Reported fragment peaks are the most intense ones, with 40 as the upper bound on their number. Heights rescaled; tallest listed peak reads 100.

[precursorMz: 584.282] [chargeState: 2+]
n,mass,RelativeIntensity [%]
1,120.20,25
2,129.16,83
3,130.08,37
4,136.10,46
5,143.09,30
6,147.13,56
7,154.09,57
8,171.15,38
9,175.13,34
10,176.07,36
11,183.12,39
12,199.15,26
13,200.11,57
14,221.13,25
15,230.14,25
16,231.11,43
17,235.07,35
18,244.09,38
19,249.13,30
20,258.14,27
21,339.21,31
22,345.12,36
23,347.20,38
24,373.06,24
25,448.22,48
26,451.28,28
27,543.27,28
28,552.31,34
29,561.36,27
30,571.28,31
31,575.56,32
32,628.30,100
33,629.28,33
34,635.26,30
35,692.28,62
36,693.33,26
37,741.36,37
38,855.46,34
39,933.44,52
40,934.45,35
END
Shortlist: {"SM[Oxidation]DEQLTSLK": "high"}
Modified residues: oxidation on M2 | Molecular formula: C47H82N12O20S | Calculated mass: 1166.5489 Da | Intensity explained: 32% | Order taken from the database: S1-M2, D3-E4, S8-L9
Assigned peaks: y1 at 147.13 | y3 at 347.20 | y4 at 448.22 | y5 at 561.36 | y6++ at 345.12 | y8 at 933.44 | b2 at 235.07 | y1-H2O at 129.16 | y5-H2O at 543.27 | a4 at 451.28 | p-H2O++ at 575.56 | y8 iso1 at 934.45

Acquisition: The sample analysed here came from Mus musculus. Sample details: material: endothelial cells. MS instrument: Orbitrap Fusion Lumos. Fragment masses are of low resolution, good to about 0.5 m/z.